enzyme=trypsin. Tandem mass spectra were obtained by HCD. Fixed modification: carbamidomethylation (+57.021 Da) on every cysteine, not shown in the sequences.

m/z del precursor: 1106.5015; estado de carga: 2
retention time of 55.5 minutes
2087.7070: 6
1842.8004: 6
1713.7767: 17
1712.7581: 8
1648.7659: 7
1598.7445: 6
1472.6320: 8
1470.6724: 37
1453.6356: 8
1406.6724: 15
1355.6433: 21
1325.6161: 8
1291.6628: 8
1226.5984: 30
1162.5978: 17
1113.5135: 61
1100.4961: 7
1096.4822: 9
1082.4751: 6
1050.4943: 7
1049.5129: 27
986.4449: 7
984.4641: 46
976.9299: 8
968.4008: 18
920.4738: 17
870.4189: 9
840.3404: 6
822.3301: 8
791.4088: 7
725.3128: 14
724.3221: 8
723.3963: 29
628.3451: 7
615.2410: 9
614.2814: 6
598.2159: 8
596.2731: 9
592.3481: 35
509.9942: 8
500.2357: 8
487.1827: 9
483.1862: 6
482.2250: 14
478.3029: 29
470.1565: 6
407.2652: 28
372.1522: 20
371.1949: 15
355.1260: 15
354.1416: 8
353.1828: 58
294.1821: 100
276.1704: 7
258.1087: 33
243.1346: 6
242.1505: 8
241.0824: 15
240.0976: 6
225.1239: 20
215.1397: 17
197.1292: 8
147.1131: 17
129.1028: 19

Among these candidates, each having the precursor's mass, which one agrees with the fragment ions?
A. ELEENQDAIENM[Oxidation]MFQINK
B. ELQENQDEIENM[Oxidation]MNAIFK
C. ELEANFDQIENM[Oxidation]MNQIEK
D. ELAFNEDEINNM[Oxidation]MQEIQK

Option B, ELQENQDEIENM[Oxidation]MNAIFK. Matched b and y fragment ions: 2 for A, 18 for B, 2 for C and 2 for D.

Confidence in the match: highly likely
Assignments: 147.1131 is y1+ | 294.1821 is y2+ | 407.2652 is y3+ | 478.3029 is y4+ | 592.3481 is y5+ | 723.3963 is y6+ | 870.4189 is y7+ | 984.4641 is y8+ | 1113.5135 is y9+ | 1226.5984 is y10+ | 1355.6433 is y11+ | 1470.6724 is y12+ | 1598.7445 is y13+ | 1712.7581 is y14+ | 243.1346 is b2+ | 371.1949 is b3+ | 500.2357 is b4+ | 614.2814 is b5+ | 129.1028 is y1-H2O+ | 276.1704 is y2-H2O+ | 920.4738 is y8-CH4SO+ | 1049.5129 is y9-CH4SO+ | 1096.4822 is y9-NH3+ | 1162.5978 is y10-CH4SO+ | 1406.6724 is y12-CH4SO+ | 1453.6356 is y12-NH3+ | 1648.7659 is y14-CH4SO+ | 976.9299 is y16-NH3++ | 225.1239 is b2-H2O+ | 353.1828 is b3-H2O+ | 482.2250 is b4-H2O+ | 596.2731 is b5-H2O+ | 724.3221 is b6-H2O+ | 725.3128 is b6-NH3+ | 840.3404 is b7-NH3+ | 968.4008 is b8-H2O+ | 1082.4751 is b9-NH3+ | 215.1397 is a2+ | 240.0976 is internal QE-H2O | 242.1505 is internal LQ | 258.1087 is internal QE | 354.1416 is internal QEN-H2O | 372.1522 is internal QEN | 487.1827 is internal ENQD